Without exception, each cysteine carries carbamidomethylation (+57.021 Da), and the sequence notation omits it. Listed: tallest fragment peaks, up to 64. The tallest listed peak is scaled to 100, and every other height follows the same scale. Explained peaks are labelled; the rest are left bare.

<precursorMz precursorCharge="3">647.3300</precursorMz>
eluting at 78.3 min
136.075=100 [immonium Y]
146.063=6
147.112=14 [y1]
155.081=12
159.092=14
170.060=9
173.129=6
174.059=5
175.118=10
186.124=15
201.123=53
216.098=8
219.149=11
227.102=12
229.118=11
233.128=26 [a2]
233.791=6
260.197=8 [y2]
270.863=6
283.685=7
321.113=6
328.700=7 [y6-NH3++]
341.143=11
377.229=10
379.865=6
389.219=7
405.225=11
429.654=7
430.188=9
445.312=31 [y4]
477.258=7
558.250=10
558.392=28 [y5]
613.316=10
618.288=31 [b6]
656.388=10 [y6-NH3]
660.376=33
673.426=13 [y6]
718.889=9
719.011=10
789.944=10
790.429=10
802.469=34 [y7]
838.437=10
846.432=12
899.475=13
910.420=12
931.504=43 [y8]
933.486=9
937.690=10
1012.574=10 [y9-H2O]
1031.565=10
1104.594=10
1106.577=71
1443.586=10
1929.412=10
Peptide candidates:
* YPGVSNYQVEEDIGKLK as its M+1 isotope (prob. 0.80)

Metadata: Sample: Homo sapiens. The sample: material: cultured cells; fraction: HILIC fraction 11. The sample was digested using trypsin. Fragment ions were generated by HCD.